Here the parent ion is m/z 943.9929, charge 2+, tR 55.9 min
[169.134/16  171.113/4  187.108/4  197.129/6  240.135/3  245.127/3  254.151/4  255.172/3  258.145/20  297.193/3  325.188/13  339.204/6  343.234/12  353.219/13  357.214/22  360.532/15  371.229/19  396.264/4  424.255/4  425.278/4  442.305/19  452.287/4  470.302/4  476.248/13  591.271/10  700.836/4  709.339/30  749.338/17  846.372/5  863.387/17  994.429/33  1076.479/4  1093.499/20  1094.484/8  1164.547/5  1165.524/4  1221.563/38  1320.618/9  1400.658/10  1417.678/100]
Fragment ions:
1417.68 → y(15)
1221.56 → y(13)
994.43 → y(10)
709.34 → y(15)^2+
357.21 → b(4)
1093.50 → y(11)
258.15 → y(3)-NH3
371.23 → int. SLGL
442.31 → a(5)
749.34 → y(8)
863.39 → y(9)
169.13 → int. PV-CO
325.19 → int. PVGA
476.25 → y(5)
591.27 → y(6)
1400.66 → y(15)-NH3
1320.62 → y(14)
197.13 → int. PV
339.20 → b(4)-H2O
1164.55 → y(12)
846.37 → y(9)-NH3
470.30 → b(5)
254.15 → int. PVG
1076.48 → y(11)-NH3
452.29 → b(5)-H2O
424.26 → int. PVGAV
187.11 → b(2)
171.11 → int. LG
700.84 → y(15)-NH3^2+
Candidates, best first:
1) VSLGLPVGAVMNSADNSGAK | 99%
Calculated mass: 1885.9568 Da
Precursor error: +7.7 ppm
Intensity explained: 86%
Bond coverage: 12 of 19
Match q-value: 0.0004
From protein: Large ribosomal subunit protein uL14 (rpl23, Q54G86)
Position in protein: 13-32
Species: Dictyostelium discoideum
Order not shown by the fragments: V1-S2, L3-G4, S13-A14, N16-K20

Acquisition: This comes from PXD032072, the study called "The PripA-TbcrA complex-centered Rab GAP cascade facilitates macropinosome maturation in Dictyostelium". Source organism: Dictyostelium discoideum. Protease used: trypsin. Spectra were recorded on Q Exactive using HCD fragmentation.